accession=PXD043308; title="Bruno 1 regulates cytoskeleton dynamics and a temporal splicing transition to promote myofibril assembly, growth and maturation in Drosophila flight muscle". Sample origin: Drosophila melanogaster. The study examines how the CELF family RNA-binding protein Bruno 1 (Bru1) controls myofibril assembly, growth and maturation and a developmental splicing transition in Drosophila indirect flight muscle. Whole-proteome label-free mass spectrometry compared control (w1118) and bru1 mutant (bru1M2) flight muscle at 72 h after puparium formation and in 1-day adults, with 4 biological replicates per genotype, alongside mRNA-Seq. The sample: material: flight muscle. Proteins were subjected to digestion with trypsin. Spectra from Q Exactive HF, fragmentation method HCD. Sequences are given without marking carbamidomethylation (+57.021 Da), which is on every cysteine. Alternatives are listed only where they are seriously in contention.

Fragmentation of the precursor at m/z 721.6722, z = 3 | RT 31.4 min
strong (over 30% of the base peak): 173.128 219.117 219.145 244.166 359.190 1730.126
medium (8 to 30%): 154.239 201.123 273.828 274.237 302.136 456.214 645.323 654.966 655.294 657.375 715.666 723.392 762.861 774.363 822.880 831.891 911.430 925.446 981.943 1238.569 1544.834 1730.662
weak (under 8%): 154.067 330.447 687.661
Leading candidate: SITEAHSQAPETHESAQPDK (strong)
Mods: none; Calculated monoisotopic mass: 2161.9876 Da; Precursor mass error: +3.3 ppm; Protein match: Protein slender lobes (sle, Q8INM3); Order not shown by the fragments: S1-I2, T3-H6, S7-Q8, P10-T12, S15-Q17, P18-K20
Explained peaks:
359.19: y3
645.32: y6
774.36: y7
911.43: y8
456.21: y8 2+
1238.57: y11
655.29: y12 2+
762.86: y14 2+
981.94: y18 2+
654.97: y18 3+
201.12: b2
925.45: b9
822.88: y15-NH3 2+
173.13: a2
715.67: p-H2O 3+
302.14: int(TEA)